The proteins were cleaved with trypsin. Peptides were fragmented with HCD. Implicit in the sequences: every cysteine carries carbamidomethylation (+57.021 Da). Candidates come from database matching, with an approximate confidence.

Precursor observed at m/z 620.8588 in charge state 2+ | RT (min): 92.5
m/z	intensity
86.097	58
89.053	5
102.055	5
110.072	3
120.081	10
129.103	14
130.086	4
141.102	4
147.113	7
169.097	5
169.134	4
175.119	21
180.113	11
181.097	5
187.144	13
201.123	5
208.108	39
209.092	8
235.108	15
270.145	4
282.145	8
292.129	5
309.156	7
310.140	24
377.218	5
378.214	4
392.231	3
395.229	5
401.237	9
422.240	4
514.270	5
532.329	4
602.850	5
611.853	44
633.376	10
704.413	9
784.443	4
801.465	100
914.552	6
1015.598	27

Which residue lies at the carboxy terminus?
That is arginine (R).

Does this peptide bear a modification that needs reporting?
No, nothing to report.

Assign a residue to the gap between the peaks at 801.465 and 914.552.
Peak-to-peak difference 113.087; matches leucine or isoleucine (L/I), residue mass 113.084.

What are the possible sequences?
{"QPTLPATMLIR": 0.99}

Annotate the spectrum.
{"86.097": "imm L/I", "141.102": "PA-CO internal", "169.097": "PA internal", "175.119": "y1", "208.108": "b2-H2O", "209.092": "b2-NH3", "270.145": "PAT internal", "309.156": "b3-H2O", "310.140": "b3-NH3", "392.231": "y7-H2O++", "401.237": "y7++", "422.240": "b4-H2O", "514.270": "PATML internal", "532.329": "y4", "611.853": "precursor-H2O++", "633.376": "y5", "704.413": "y6", "784.443": "y7-NH3", "801.465": "y7", "914.552": "y8", "1015.598": "y9"}

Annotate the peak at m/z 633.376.
mz=633.376; ion=y5; description=the last 5 residues (TMLIR), charge 1+

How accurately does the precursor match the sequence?
Against the calculated m/z of 620.8577, the error is +1.7 ppm.